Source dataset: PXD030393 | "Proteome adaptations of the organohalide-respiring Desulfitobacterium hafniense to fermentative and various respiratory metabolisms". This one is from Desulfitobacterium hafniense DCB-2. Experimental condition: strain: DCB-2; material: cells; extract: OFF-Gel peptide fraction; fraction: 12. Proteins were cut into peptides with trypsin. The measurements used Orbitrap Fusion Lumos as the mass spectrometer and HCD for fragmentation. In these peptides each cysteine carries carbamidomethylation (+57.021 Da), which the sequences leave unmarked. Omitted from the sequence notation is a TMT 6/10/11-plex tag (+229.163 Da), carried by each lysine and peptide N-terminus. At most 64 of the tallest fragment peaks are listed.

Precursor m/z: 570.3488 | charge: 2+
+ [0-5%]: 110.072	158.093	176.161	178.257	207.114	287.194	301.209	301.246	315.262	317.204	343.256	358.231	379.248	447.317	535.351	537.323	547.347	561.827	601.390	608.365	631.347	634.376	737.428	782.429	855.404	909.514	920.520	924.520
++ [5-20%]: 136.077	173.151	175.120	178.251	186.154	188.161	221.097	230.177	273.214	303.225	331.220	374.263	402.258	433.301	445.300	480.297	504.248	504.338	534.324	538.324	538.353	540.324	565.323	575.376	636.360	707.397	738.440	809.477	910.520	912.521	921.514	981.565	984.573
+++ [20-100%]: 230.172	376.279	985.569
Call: TAYAAGK (99%)
Modified residues: only the fixed ones; Chemical formula: C46[13C]8H88N10[15N]2O14; Error: +6.9 ppm; Explained intensity: 47%; Cleavages seen: 6 of 6; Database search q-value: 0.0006; Protein match: CO dehydrogenase/acetyl-CoA synthase delta subunit, TIM barrel (Dhaf_2796, B8FXA1); Protein positions: 372-378; Observed mass: 1138.683 Da
Peak labels: 230.172 [tag ion] | 376.279 [y1] | 402.258 [b2] | 433.301 [y2] | 636.360 [b4] | 565.323 [b3] | 504.338 [y3] | 331.220 [b1] | 575.376 [y4] | 738.440 [y5] | 303.225 [a1] | 707.397 [b5] | 809.477 [y6] | 136.077 [immonium Y] | 374.263 [a2] | 608.365 [a4] | 537.323 [a3]